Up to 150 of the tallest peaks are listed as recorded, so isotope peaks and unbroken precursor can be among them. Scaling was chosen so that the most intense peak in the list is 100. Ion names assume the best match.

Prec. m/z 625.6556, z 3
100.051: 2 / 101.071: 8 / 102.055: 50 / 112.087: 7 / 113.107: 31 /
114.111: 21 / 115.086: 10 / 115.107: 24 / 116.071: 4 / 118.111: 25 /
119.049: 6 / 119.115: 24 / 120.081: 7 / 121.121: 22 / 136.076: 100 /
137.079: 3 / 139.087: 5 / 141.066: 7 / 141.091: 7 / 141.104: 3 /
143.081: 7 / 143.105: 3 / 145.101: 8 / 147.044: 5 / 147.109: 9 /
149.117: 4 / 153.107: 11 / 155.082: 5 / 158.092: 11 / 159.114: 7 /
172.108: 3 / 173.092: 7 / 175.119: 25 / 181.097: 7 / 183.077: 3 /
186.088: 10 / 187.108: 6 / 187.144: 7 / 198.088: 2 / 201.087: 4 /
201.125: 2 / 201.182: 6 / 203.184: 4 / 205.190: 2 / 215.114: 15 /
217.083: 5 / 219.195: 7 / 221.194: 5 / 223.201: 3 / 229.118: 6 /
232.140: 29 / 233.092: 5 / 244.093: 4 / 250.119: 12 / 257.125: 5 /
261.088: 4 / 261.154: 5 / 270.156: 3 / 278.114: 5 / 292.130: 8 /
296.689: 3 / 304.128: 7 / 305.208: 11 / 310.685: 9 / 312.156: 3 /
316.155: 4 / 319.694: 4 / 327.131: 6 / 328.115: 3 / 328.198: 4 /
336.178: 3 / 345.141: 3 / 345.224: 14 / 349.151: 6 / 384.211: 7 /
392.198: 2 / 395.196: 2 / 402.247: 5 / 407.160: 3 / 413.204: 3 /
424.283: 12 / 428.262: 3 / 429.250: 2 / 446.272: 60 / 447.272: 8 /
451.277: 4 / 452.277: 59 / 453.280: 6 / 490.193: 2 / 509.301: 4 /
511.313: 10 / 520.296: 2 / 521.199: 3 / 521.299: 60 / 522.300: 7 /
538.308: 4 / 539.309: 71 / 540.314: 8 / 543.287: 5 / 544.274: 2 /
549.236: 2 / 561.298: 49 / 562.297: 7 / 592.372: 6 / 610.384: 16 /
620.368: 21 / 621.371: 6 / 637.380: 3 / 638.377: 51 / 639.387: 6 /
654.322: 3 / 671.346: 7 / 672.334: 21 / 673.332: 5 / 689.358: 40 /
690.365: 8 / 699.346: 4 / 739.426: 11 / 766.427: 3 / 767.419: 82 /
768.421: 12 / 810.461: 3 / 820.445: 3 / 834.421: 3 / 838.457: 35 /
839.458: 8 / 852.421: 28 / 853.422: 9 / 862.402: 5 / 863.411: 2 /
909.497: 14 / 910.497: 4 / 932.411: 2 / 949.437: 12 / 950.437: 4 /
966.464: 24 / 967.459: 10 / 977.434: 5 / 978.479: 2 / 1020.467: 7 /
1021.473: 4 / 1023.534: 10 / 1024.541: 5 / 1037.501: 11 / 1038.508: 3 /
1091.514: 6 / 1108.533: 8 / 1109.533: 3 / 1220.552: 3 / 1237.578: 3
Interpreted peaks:
175.119 → y1 +R
232.140 → y2 +G
345.224 → y3 +I
446.272 → y4 +T
561.298 → y5 +D
689.358 → y6 +Q
852.421 → y7 +Y
966.464 → y8 +N
1037.501 → y9 +A
1108.533 → y10 +A
1237.578 → y11 +E
452.277 → b1 +(+304.21)-F
539.309 → b2 +S
638.377 → b3 +V
767.419 → b4 +E
838.457 → b5 +A
909.497 → b6 +A
1023.534 → b7 +N
158.092 → y1-NH3
215.114 → y2-NH3
328.198 → y3-NH3
428.262 → y4-H2O
429.250 → y4-NH3
543.287 → y5-H2O
544.274 → y5-NH3
671.346 → y6-H2O
672.334 → y6-NH3
336.178 → y6-H2O++
949.437 → y8-NH3
1020.467 → y9-NH3
1091.514 → y10-NH3
1220.552 → y11-NH3
521.299 → b2-H2O
620.368 → b3-H2O
820.445 → b5-H2O
424.283 → a1
511.313 → a2
610.384 → a3
739.426 → a4
810.461 → a5
115.086 → internal AA-CO
143.081 → internal AA
159.114 → internal SV-CO
173.092 → internal EA-CO
183.077 → internal EA-H2O
186.088 → internal AN
187.108 → internal SV
201.087 → internal EA
201.125 → internal VE-CO
217.083 → internal DT
229.118 → internal VE
244.093 → internal QD
250.119 → internal NY-CO
257.125 → internal AAN
278.114 → internal NY
292.130 → internal YQ
327.131 → internal QDT-H2O
345.141 → internal QDT
349.151 → internal ANY
521.199 → internal NYQD
101.071 → imm. Q
102.055 → imm. E
112.087 → imm. R-NH3
136.076 → imm. Y
113.107 → reporter
114.111 → reporter
115.107 → reporter
118.111 → reporter
119.115 → reporter
121.121 → reporter
137.079 → imm. Y isotope
447.272 → y4 isotope
453.280 → b1 isotope
522.300 → b2-H2O isotope
540.314 → b2 isotope
562.297 → y5 isotope
621.371 → b3-H2O isotope
673.332 → y6-NH3 isotope
690.365 → y6 isotope
768.421 → b4 isotope
839.458 → b5 isotope
853.422 → y7 isotope
910.497 → b6 isotope
950.437 → y8-NH3 isotope
967.459 → y8 isotope
1021.473 → y9-NH3 isotope
1024.541 → b7 isotope
1038.508 → y9 isotope
1109.533 → y10 isotope
Shortlist:
- (+304.21)-FSVEAANYQDTIGR, 99%
Mods: an iTRAQ 8-plex tag on the N-terminus | Formula: C75[13C]7H127N22[15N]O27 | Mass error: -1.5 ppm | Matched intensity: 83% | Organism: Capra hircus

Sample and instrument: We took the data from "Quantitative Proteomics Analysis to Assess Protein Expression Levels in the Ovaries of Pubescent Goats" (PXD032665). Sample species: Capra hircus. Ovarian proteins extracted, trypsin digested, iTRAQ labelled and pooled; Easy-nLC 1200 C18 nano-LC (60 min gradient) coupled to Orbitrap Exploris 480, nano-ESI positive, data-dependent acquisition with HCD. The sample: strain: Anhui white goat; material: ovary; itraq mix: prepubertal and pubertal ovaries. Digestion protease: trypsin.